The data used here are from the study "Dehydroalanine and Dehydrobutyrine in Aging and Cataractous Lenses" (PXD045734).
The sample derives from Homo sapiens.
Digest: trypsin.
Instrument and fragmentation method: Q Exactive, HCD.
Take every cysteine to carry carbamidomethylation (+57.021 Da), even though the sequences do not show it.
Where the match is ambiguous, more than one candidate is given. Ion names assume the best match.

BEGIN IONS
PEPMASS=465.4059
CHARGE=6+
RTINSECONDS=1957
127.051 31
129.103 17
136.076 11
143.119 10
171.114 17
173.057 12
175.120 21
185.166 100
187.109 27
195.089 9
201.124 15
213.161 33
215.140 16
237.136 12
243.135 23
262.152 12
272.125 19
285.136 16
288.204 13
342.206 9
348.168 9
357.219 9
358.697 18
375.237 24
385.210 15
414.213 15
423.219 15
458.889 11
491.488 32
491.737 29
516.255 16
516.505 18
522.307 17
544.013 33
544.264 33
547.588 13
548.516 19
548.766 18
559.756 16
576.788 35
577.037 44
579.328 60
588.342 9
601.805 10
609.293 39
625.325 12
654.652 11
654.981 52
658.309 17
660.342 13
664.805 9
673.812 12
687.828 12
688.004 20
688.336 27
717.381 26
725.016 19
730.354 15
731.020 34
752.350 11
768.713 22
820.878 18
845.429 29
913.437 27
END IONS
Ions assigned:
mz,ion
185.166,a2
579.328,y5
654.981,y16+++
609.293,y15+++
731.020,y18+++
213.161,b2
845.429,y7
688.336,y17+++ isotope
913.437,y15++
375.237,y3
243.135,int. IE
768.713,y19+++
175.120,y1
688.004,y17+++
272.125,int. GDV
820.878,y13++
358.697,y6++
522.307,y4
171.114,int. LG
215.140,int. IE-CO
385.210,b4
423.219,y7++
414.213,y7-H2O++
201.124,int. IS
547.588,y13+++
173.057,int. GD
262.152,y2
237.136,int. VH
687.828,y11++
752.350,y12++
458.889,y11+++
143.119,int. LG-CO
195.089,int. HG
342.206,int. VIE
Call: VLGDVIEVHGKHEERQ[+0.9840]DEHGFISR (0.95)
Mods: deamidation on Q16; Monoisotopic mass: 2786.3736 Da; Explained intensity: 58%; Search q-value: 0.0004; Source protein: Alpha-crystallin B chain (CRYAB, P02511); Location: 93-116; Organism: Homo sapiens; Order taken from the database: V1-L2, G3-D4, G10-K11, E14-D17